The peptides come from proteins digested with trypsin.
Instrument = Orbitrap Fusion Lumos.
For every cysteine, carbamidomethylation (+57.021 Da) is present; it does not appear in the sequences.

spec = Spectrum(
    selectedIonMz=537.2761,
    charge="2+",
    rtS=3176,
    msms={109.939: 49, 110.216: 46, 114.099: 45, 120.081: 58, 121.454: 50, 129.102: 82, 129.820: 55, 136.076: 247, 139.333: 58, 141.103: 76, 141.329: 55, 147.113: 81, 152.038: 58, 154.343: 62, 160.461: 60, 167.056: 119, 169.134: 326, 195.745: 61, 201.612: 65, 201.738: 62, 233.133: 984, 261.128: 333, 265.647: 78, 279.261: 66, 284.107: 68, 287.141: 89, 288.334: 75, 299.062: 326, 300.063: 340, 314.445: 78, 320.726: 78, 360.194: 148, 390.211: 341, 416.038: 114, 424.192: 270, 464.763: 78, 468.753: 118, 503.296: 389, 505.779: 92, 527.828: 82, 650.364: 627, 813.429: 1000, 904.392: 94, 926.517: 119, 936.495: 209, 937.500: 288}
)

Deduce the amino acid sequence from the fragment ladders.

The precursor's neutral mass is 1072.538 Da, given m/z 537.2761 and charge 2+.

y series, reading in from the C-terminus, initial value water plus a proton (19.018):
y 390.211: +371.193 = a gap that this step does not resolve
y 503.296: +113.085 = L/I
y 650.364: +147.068 = F
y 813.429: +163.065 = Y
y 926.517: +113.088 = L/I
Step from the final y ion to the whole peptide (MH+): 147.03 = M(+15.99)

b series, reading in from the N-terminus, initial value a proton (1.007):
b2 261.128: +260.121 = tentatively L/I + M(+15.99), or P + Y, order unknown
b3 424.192: +163.064 = Y

From these steps alone: M(ox)LYFL(371.193 Da). L stands for leucine or isoleucine, which have the same mass.

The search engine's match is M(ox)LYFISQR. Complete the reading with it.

SQR weighs 371.192, for the gap of 371.193.
The whole peptide comes to 1072.538 Da, against 1072.538 measured.

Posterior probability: 99%
Ions assigned:
m/z 813.429: y6
m/z 233.133: a2
m/z 650.364: y5
m/z 503.296: y4
m/z 390.211: y3
m/z 261.128: b2
m/z 424.192: b3
m/z 136.076: Y immonium
m/z 360.194: b3-CH4SO
m/z 926.517: y7
m/z 120.081: F immonium